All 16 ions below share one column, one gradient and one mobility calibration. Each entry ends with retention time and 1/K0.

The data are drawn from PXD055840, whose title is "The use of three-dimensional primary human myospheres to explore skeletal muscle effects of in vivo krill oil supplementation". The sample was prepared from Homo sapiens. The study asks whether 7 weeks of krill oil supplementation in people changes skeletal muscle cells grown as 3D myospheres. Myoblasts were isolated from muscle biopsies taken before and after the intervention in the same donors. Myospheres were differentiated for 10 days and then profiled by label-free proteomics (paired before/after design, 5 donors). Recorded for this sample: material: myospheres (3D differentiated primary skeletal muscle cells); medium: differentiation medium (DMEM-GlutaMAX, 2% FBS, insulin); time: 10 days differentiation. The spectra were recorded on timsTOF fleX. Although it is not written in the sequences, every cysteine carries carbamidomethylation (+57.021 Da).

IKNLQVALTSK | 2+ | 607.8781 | 17.7 min | 0.905
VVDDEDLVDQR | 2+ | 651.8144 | 17.8 min | 0.922
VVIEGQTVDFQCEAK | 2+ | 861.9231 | 25.6 min | 1.042
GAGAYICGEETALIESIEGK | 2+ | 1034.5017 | 39.7 min | 1.158
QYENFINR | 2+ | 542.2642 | 19.0 min | 0.865
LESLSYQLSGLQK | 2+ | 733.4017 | 28.9 min | 0.998
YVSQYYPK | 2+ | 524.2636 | 15.2 min | 0.854
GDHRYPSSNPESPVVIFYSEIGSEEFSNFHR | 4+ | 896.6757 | 37.3 min | 1.106
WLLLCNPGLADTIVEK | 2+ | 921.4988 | 39.6 min | 1.130
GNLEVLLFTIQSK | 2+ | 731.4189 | 40.4 min | 1.030
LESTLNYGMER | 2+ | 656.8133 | 20.6 min | 0.909
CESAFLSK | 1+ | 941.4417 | 15.0 min | 1.275
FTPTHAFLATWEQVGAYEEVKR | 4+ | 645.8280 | 34.1 min | 0.859
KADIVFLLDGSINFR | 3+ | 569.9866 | 38.1 min | 0.865
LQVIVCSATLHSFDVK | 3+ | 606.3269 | 30.7 min | 0.881
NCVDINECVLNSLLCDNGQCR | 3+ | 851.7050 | 37.3 min | 1.007